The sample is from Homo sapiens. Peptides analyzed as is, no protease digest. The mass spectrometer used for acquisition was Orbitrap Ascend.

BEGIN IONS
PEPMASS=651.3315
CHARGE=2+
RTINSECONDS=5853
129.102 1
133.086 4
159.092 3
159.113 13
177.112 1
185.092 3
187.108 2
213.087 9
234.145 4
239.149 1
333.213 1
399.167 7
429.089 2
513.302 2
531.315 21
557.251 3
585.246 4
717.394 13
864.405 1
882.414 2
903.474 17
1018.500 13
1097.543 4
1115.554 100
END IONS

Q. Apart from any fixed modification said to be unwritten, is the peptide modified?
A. None.

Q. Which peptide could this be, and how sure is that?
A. SVPDWWPTVSK
Confidence: high

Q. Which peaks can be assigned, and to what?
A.
m/z 129.102: y1-H2O+
m/z 159.092: Imm-W
m/z 159.113: a2+
m/z 185.092: int(PD-CO)
m/z 187.108: b2+
m/z 213.087: int(PD)
m/z 234.145: y2+
m/z 333.213: y3+
m/z 399.167: int(PDW)
m/z 513.302: y5-H2O+
m/z 531.315: y5+
m/z 585.246: int(PDWW)
m/z 717.394: y6+
m/z 903.474: y7+
m/z 1018.500: y8+
m/z 1097.543: y9-H2O+
m/z 1115.554: y9+